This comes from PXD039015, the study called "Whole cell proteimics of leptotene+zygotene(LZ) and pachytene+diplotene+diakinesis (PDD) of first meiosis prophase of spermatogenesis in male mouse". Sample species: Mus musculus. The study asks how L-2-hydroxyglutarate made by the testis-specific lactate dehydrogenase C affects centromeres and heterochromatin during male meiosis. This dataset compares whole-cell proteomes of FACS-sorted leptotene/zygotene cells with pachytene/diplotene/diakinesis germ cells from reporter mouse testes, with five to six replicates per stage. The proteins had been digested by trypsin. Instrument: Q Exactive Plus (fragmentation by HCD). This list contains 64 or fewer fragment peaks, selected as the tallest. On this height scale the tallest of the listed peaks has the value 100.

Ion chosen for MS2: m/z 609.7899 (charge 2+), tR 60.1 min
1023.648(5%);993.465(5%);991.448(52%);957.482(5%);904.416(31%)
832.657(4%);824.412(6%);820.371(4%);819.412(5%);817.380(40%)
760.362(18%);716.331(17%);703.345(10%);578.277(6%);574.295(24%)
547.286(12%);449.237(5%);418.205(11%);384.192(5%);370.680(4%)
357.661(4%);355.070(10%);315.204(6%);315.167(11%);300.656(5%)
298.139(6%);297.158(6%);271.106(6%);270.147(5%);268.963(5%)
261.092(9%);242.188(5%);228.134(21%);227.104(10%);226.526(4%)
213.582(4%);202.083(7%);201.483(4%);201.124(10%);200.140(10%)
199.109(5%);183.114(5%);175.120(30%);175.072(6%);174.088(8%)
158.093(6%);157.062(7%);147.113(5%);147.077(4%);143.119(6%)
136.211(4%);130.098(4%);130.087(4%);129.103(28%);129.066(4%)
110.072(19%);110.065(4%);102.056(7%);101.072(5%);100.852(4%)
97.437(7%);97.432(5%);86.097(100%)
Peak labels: 175.120 [y1 +R]; 418.205 [y3 +QD]; 574.295 [y5 +GV]; 703.345 [y6 +E]; 760.362 [y7 +G]; 817.380 [y8 +G]; 904.416 [y9 +S]; 991.448 [y10 +S]; 228.134 [b3 +GGI]; 315.167 [b4 +S]; 158.093 [y1-NH3]; 297.158 [b4-H2O]; 384.192 [b5-H2O]; 200.140 [a3]; 147.077 [internal SS-CO]; 157.062 [internal SS-H2O]; 175.072 [internal SS]; 183.114 [internal IS-H2O]; 201.124 [internal IS]; 202.083 [internal SGG]; 86.097 [immonium L/I]; 101.072 [immonium Q]; 102.056 [immonium E]
Candidate peptides:
1. GGISSGGEGVQDR (99%)
Precursor mass error: +1.3 ppm; Share of listed intensity explained: 61%; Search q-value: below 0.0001; Protein's organism: Mus musculus